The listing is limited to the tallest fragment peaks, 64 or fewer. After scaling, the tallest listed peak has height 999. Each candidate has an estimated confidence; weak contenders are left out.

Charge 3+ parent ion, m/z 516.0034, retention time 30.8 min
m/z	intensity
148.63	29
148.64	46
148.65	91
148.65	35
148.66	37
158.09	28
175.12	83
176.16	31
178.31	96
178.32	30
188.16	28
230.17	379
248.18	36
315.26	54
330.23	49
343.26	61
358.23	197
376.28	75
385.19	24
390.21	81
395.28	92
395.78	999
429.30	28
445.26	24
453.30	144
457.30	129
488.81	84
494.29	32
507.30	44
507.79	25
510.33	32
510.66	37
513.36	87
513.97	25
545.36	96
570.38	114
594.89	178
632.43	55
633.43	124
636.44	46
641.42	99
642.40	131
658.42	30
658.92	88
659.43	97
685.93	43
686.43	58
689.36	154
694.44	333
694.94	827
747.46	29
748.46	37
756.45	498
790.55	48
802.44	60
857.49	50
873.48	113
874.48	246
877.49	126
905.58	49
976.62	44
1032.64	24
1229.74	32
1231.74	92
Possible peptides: {"(+229.16)-QVLAN(+0.98)GK(+229.16)K(+229.16)": 0.99}
Modifications: a TMT 6/10/11-plex tag on the N-terminus, deamidation on N5, a TMT 6/10/11-plex tag on K7 and a TMT 6/10/11-plex tag on K8
Theoretical neutral mass: 1544.9859 Da
Cleavages seen: 6 of 7
Fragment ions: 376.28 -> y1 | 790.55 -> y3 | 395.78 -> y3^2+ | 905.58 -> y4 | 453.30 -> y4^2+ | 976.62 -> y5 | 488.81 -> y5^2+ | 545.36 -> y6^2+ | 594.89 -> y7^2+ | 358.23 -> b1 | 457.30 -> b2 | 570.38 -> b3 | 641.42 -> b4 | 756.45 -> b5 | 330.23 -> a1 | 429.30 -> a2 | 510.33 -> parent-NH3^3+ | 230.17 -> whole tag | 510.66 -> parent-NH3^3+ M+1

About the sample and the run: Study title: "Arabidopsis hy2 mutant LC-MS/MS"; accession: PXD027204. The sample derives from Arabidopsis thaliana. Conditions of this sample: strain: Col-4; material: seedlings; genotype: wild type; medium: half-strength Murashige and Skoog, 1% sucrose, agar; fraction: 5. Peptides were produced with trypsin as the protease. The spectra come from Orbitrap Fusion Lumos, and fragmentation was by HCD.